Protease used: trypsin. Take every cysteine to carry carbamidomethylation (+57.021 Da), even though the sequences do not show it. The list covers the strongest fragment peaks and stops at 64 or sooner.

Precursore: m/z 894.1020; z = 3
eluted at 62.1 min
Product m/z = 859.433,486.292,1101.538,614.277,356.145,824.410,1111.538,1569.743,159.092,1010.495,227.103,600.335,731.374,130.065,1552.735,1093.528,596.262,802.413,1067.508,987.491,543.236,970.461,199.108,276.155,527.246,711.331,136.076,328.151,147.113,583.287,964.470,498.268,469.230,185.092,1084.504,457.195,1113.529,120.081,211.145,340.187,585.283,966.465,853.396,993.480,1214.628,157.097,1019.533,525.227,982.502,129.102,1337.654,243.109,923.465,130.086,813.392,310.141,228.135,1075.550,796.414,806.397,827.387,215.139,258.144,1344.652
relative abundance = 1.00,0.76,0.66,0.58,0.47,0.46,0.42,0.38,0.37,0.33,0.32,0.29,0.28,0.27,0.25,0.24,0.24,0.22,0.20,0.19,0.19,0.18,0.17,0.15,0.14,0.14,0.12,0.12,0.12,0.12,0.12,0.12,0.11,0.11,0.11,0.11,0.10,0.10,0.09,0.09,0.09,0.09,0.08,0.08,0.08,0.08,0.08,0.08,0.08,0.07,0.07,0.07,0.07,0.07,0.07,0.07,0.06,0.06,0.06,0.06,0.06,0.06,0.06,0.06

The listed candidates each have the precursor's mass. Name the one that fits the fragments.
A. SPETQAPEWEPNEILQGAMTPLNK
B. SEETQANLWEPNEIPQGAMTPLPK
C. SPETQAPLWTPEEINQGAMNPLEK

Candidate C. Count of matched b and y ions: 5 for A, 1 for B and 18 for C.

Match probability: 0.99
Peak labels: y(1)-H2O = 129.102 | y(1)-NH3 = 130.086 | y(1) = 147.113 | a(2) = 157.097 | Imm-W = 159.092 | b(2) = 185.092 | int(TP) = 199.108 | int(PL) = 211.145 | int(PE) = 227.103 | int(IN) = 228.135 | int(NQ) = 243.109 | y(2)-H2O = 258.144 | y(2) = 276.155 | int(PET-H2O) = 310.141 | int(PET) = 328.151 | int(PLE) = 340.187 | int(PEE) = 356.145 | int(TPEE) = 457.195 | int(PEEI) = 469.230 | y(4) = 486.292 | int(PLWT) = 498.268 | b(5)-H2O = 525.227 | int(PETQA) = 527.246 | b(5) = 543.236 | b(6)-H2O = 596.262 | y(5) = 600.335 | b(6) = 614.277 | b(7) = 711.331 | y(6) = 731.374 | a(8) = 796.414 | y(7) = 802.413 | b(8)-H2O = 806.397 | b(8) = 824.410 | y(15)-NH3 2+ = 827.387 | y(8) = 859.433 | y(9)-NH3 = 970.461 | a(9) = 982.502 | y(9) = 987.491 | b(9) = 1010.495 | y(10)-NH3 = 1084.504 | b(10)-H2O = 1093.528 | y(10) = 1101.538 | b(10) = 1111.538 | y(11) = 1214.628 | y(14)-NH3 = 1552.735 | y(14) = 1569.743